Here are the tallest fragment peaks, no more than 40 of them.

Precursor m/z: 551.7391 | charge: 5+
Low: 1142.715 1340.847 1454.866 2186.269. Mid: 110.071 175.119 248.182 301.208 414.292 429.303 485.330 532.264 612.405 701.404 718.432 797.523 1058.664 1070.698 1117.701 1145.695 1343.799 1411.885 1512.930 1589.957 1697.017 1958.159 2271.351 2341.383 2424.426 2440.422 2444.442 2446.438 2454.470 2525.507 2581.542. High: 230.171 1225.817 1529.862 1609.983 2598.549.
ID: [TMT6plex]-ALASEK[TMT6plex]SPTADAK[TMT6plex]PAPK[TMT6plex]R
Assignment confidence: 99%
Modifications: a TMT 6/10/11-plex tag on the N-terminus, a TMT 6/10/11-plex tag on K6, a TMT 6/10/11-plex tag on K13 and a TMT 6/10/11-plex tag on K17 | Monoisotopic mass: 2753.6575 Da | Intensity explained: 62% | Backbone bonds with an ion: 12 of 17 | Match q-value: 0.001 | Source protein: Ladinin-1 (LAD1, O00515) | Taxon: Homo sapiens | Order not fixed by the main ion series: S4-E5, A12-K13, P14-K17
Explained peaks:
mz,ion
175.12,y1
230.17,intact tag
301.21,b1
414.29,b2
429.30,internal AK[TMT6plex]
485.33,b3
612.41,y3-NH3
701.40,b5
797.52,y5
1058.66,b6
1117.70,a7
1145.70,b7
1225.82,y7
1340.85,y8
1343.80,b9
1411.89,y9
1512.93,y10
1529.86,b11
1609.98,y11
1697.02,y12
1958.16,b13
2341.38,y16
2454.47,y17

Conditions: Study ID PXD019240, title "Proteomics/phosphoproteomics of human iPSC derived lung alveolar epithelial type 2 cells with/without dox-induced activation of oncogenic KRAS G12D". The sample was sourced from Homo sapiens. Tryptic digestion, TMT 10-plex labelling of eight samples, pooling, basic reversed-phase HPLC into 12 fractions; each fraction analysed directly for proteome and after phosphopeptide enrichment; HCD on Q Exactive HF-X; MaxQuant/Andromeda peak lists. Sample details: strain: iPSC line with NKX2-1 GFP and SFTPC tdTomato reporters; material: iPSC-derived alveolar epithelial type 2 cells; genotype: doxycycline-inducible KRAS G12D in AAVS1; extract: whole proteome; tmt mix: doxycycline vs vehicle. Protease used: trypsin. Instrument of acquisition: Q Exactive HF-X. Where isotope peaks gave a fragment's charge, it was converted to its singly charged m/z.